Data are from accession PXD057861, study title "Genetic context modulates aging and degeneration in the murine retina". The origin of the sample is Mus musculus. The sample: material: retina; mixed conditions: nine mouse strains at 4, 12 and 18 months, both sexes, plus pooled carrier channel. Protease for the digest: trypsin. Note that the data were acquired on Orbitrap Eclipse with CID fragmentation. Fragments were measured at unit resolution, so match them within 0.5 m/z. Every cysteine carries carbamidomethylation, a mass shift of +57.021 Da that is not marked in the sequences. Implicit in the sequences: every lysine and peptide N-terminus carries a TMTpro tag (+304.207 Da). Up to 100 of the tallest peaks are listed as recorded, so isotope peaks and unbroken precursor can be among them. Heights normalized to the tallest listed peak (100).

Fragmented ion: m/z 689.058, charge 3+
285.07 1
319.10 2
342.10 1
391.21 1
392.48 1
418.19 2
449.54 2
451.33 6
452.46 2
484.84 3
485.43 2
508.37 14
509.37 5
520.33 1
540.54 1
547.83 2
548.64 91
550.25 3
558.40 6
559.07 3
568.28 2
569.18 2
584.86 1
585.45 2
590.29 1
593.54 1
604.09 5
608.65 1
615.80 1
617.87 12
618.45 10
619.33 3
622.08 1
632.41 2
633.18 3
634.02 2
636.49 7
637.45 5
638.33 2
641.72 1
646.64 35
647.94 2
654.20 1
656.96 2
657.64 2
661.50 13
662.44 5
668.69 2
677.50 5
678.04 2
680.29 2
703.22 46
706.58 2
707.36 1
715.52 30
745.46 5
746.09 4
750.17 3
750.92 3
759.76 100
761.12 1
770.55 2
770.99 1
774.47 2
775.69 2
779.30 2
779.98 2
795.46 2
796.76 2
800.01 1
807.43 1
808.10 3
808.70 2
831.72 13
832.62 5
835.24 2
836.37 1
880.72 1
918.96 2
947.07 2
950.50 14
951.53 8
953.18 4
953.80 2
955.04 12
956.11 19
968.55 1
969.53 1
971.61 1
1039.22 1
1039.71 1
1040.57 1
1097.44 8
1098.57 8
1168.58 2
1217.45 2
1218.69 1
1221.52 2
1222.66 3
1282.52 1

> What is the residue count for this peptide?
13 residues.

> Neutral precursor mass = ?
Take the m/z, subtract 1.00728, multiply what remains by 3, and you get 2064.152 Da.

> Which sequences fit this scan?
SSNIEDFHGLLPK (prob. 0.99)

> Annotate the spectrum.
484.84: y6(2+)
548.64: y2
558.40: y7(2+)
617.87: b8(2+)
646.64: b9(2+)
661.50: y3
662.44: y3 iso1
703.22: b10(2+)
706.58: b4
759.76: b11(2+)
774.47: y4
808.10: b12(2+)
831.72: y5
832.62: y5 iso1
950.50: b6
951.53: b6 iso1
1097.44: b7
1098.57: y7-NH3